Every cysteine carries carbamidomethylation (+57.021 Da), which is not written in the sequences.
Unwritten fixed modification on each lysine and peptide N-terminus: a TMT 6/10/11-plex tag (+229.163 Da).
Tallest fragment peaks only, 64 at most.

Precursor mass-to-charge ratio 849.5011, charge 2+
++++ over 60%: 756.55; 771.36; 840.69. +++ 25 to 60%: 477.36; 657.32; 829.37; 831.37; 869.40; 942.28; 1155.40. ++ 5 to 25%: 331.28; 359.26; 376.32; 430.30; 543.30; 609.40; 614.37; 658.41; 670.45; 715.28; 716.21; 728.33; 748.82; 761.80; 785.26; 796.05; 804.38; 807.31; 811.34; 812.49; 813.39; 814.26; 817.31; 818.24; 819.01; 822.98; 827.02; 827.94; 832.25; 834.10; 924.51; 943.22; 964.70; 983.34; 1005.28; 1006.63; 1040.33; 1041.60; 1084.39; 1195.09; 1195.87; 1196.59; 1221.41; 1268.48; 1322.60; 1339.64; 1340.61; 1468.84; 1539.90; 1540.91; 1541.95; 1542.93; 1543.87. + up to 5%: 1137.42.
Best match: EALNVINTHTK
Posterior probability: 99%
Modifications: only the fixed ones | Formula: C69[13C]8H130N18[15N]2O22 | Calculated monoisotopic mass: 1696.9878 Da | Backbone bonds with an ion: 10 of 10 | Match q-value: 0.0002 | Source protein: Signal recognition particle subunit SRP72 (SRP72, O76094) | Position in protein: 63-73
Assigned peaks:
ion	m/z
a1	331.28
b1 or y1-17	359.26
y1	376.32
b2	430.30
y2	477.36
b3	543.30
y3	614.37
b4	657.32
b4+i	658.41
y10(2+)	670.45
y4	715.28
y4+i	716.21
a5	728.33
b5	756.55
y5-18	811.34
y5	829.37
parent-18(2+)	840.69
b6	869.40
y6-18	924.51
y6	942.28
y6+i	943.22
b7	983.34
y7	1041.60
b8	1084.39
y8-18	1137.42
y8	1155.40
b9	1221.41
y9	1268.48
b10	1322.60
y10	1339.64
y10+i	1340.61

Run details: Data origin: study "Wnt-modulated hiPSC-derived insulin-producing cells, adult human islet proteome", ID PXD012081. Organism of origin: Homo sapiens. Recorded for this sample: run type: fraction series; material: hiPSC-derived pancreatic endocrine cells and adult pancreatic islets (mixed in TMT pool); extract: basic pH reversed-phase peptide fraction. Peptides were produced with trypsin as the protease. MS instrument: Orbitrap Fusion | fragmentation: CID. Fragments were measured at unit resolution, so match them within 0.5 m/z.